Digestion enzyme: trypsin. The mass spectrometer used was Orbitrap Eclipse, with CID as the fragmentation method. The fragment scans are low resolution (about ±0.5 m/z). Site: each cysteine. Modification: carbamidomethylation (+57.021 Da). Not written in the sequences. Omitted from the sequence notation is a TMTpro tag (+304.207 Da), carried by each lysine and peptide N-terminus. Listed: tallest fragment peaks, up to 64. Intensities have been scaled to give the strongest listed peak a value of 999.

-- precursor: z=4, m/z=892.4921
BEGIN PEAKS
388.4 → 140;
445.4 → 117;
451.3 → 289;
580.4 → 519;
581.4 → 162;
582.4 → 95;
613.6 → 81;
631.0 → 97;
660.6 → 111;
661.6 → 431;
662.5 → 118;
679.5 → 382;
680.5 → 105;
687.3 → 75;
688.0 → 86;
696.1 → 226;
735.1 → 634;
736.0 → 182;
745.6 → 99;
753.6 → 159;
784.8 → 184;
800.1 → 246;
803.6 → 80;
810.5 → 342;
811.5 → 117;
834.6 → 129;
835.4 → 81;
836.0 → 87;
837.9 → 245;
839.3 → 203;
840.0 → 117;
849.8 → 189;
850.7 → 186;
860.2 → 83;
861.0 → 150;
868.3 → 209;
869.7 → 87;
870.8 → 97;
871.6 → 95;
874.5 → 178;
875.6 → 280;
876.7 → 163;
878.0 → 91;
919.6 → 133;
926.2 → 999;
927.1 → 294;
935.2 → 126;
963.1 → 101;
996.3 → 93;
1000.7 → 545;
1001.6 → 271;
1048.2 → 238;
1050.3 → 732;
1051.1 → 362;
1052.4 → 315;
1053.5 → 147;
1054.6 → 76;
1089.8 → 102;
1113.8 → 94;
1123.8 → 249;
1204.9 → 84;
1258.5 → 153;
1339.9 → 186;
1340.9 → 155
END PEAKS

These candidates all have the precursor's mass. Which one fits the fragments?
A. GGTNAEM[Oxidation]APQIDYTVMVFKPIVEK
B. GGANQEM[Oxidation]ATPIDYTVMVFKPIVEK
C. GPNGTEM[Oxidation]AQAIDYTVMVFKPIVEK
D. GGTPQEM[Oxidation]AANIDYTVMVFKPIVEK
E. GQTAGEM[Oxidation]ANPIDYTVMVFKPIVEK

Answer: A (GGTNAEM[Oxidation]APQIDYTVMVFKPIVEK). In terms of matched b and y ions, the counts are 15 for A, 12 for B, 11 for C, 13 for D and 12 for E.

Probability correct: 0.95
Matched peaks: 445.4 = y5 2+ | 451.3 = y1 | 580.4 = y2 | 581.4 = y2 iso1 | 661.6 = y6 2+ | 679.5 = y3 | 680.5 = y3 iso1 | 687.3 = b5-H2O | 735.1 = y7 2+ | 753.6 = b12 2+ | 784.8 = y8 2+ | 926.2 = b15-H2O 2+ | 935.2 = b15 2+ | 1000.7 = b16 2+ | 1050.3 = b17 2+ or y22 3+ | 1052.4 = b8 | 1053.5 = b8 iso1 | 1123.8 = b18 2+ | 1258.5 = y16 2+ | 1339.9 = b19 2+